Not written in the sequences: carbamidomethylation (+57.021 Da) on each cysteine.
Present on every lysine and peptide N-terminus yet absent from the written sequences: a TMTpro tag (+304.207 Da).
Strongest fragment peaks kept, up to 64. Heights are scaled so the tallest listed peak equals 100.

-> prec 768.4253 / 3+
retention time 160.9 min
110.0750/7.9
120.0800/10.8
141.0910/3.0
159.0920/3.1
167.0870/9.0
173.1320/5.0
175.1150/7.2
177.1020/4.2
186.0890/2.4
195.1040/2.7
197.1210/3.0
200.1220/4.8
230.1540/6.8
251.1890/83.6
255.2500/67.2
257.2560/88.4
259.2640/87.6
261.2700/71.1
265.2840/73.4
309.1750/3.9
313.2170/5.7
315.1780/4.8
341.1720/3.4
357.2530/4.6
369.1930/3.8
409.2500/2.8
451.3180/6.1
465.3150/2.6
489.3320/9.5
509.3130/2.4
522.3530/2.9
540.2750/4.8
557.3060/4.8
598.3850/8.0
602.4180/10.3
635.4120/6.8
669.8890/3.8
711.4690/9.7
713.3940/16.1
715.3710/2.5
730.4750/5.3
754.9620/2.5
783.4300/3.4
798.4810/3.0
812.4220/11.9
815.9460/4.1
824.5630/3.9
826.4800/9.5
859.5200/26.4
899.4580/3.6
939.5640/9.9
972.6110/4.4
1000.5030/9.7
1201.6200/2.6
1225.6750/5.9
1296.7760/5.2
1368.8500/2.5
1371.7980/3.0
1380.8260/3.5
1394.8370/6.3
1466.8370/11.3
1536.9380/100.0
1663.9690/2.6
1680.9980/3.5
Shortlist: {"LAIQEIMSLTSPSAPPTSR": 0.90}
Precursor error: +0.6 ppm
Backbone bonds with an ion: 10 of 18
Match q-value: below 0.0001
Residues whose order the peaks leave open: L1-A2, M7-L9, S13-A14, P15-R19
Assignments: 489.3320 -> b(2), 540.2750 -> y(5)-17, 557.3060 -> y(5), 602.4180 -> b(3), 715.3710 -> y(7), 730.4750 -> b(4), 812.4220 -> y(8), 859.5200 -> b(5), 899.4580 -> y(9), 972.6110 -> b(6), 1000.5030 -> y(10)

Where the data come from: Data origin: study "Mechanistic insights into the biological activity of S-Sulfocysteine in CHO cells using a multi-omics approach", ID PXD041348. Organism: Cricetulus griseus. Sample details: run type: fraction series; strain: CHO-K1 GS; material: cells; extract: tryptic peptides, high pH reversed-phase fraction; fraction: fraction 4. The protease here was trypsin. Instrument of acquisition: timsTOF Pro.